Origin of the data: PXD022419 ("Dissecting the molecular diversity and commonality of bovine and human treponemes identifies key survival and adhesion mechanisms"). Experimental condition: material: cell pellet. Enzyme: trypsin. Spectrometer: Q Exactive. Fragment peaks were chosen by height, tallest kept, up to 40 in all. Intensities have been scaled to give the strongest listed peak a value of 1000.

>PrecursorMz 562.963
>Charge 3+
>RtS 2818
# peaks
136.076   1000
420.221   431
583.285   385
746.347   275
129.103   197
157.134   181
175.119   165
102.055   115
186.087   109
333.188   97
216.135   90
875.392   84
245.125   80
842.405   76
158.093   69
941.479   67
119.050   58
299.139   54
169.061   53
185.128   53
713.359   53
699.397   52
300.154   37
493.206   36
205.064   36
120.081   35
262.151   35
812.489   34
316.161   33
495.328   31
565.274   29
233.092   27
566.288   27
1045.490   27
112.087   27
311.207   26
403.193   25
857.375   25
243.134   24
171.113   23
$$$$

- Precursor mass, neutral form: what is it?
  Mass (neutral) 1685.867 Da, computed as (m/z − 1.00728) × 3.

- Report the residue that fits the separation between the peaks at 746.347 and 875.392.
  The residue matching the gap of 129.045 is glutamate (E), residue mass 129.043.

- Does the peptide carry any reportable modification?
  None to report.

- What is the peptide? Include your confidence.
  ALSKLEGLEYYSASR (almost certain)

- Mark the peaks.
  E immonium at 102.055, R-NH3 immonium at 112.087, Y immonium at 136.076, a2 at 157.134, y1-NH3 at 158.093, internal GL at 171.113, y1 at 175.119, b2 at 185.128, internal SK at 216.135, internal LE at 243.134, y2-NH3 at 245.125, y2 at 262.151, internal LEG at 300.154, y3-NH3 at 316.161, y3 at 333.188, y4-NH3 at 403.193, y4 at 420.221, b5-H2O at 495.328, y5-H2O at 565.274, y5 at 583.285, b7 at 699.397, y6 at 746.347, b8 at 812.489, y7-H2O at 857.375, y7 at 875.392, y9 at 1045.490

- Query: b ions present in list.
  b2, b7 and b8.

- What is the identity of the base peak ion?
  m/z 136.076: Y immonium, the immonium ion of tyrosine.

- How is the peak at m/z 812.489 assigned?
  m/z 812.489 is assigned as b8, that is, the first 8 residues (ALSKLEGL), charge 1+.

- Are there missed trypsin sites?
  Number missed: 1, directly after K4.